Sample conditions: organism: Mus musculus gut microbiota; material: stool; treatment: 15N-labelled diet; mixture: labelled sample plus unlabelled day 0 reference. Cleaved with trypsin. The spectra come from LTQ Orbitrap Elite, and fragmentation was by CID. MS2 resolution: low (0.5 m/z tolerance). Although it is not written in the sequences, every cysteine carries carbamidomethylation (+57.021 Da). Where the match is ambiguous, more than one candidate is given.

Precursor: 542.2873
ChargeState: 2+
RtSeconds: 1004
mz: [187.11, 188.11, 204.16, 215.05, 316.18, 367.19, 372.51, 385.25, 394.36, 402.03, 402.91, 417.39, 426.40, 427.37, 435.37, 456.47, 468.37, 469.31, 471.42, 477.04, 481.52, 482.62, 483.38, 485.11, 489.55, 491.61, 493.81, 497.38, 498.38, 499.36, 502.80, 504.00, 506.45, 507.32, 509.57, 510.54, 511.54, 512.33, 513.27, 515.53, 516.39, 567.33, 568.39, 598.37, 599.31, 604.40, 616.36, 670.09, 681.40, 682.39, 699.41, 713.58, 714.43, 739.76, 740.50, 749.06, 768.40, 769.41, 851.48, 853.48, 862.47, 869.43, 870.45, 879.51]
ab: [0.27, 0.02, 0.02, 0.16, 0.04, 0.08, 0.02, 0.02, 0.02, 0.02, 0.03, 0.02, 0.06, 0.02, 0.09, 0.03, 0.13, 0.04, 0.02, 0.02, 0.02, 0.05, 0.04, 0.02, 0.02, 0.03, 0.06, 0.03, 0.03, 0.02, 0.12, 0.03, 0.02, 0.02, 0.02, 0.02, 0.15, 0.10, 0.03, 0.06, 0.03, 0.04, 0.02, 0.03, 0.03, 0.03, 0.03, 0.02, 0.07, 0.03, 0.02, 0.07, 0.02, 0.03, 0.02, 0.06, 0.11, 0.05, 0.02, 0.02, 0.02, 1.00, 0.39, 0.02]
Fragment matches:
187.11 → a2 or y2-NH3
204.16 → y2
215.05 → b2
316.18 → b3
367.19 → y3
385.25 → b4-H2O
435.37 → y8 2+
468.37 → y4
469.31 → y4 isotope
567.33 → y5
568.39 → y5 isotope
598.37 → b6-H2O
616.36 → b6
681.40 → y6
682.39 → y6 isotope
699.41 → b7-H2O
768.40 → y7
769.41 → y7 isotope
862.47 → b8-H2O
869.43 → y8
870.45 → y8 isotope
Top candidate: TITSNVTYGK
Match confidence: firm, 99%
Theoretical neutral mass: 1082.5608 Da; Precursor mass error: -0.7 ppm; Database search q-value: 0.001; Measured neutral mass: 1082.560 Da; Order taken from the database: T1-I2, G9-K10